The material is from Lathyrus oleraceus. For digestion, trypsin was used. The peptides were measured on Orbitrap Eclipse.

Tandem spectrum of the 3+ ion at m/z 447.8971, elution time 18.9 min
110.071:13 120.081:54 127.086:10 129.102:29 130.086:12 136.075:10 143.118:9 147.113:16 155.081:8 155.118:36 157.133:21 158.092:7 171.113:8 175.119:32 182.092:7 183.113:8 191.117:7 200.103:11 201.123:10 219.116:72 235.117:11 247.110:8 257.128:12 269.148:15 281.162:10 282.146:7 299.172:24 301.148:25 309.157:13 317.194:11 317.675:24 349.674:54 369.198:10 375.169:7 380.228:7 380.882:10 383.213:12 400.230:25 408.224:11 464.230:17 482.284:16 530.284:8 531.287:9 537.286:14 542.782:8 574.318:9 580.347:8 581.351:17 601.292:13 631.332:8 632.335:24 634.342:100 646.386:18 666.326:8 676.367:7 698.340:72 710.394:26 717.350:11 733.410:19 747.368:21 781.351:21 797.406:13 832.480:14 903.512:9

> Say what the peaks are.
110.071 -> H immonium, 158.092 -> y1-NH3+, 175.119 -> y1+, 183.113 -> b2-CH4SO+, 219.116 -> a2+, 247.110 -> b2+, 269.148 -> y5-CH4SO++, 299.172 -> internal VQA, 301.148 -> y5++, 317.194 -> y3+, 317.675 -> y6-CH4SO++, 349.674 -> y6++, 375.169 -> b3+, 400.230 -> y4-CH4SO+, 464.230 -> y4+, 537.286 -> y5-CH4SO+, 580.347 -> b6-CH4SO+, 601.292 -> y5+, 634.342 -> y6-CH4SO+, 698.340 -> y6+, 733.410 -> y7-CH4SO+, 797.406 -> y7+, 832.480 -> y8-CH4SO+, 903.512 -> y9-CH4SO+

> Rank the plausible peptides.
M(ox)VQAVVPHM(ox)AAR (near certain, 99%)
Probably mixed in: ALEVIHGR, charge 2, m/z 447.76; its peaks: 369.198 -> y3+, 482.284 -> y4+, 581.351 -> y5+, 710.394 -> y6+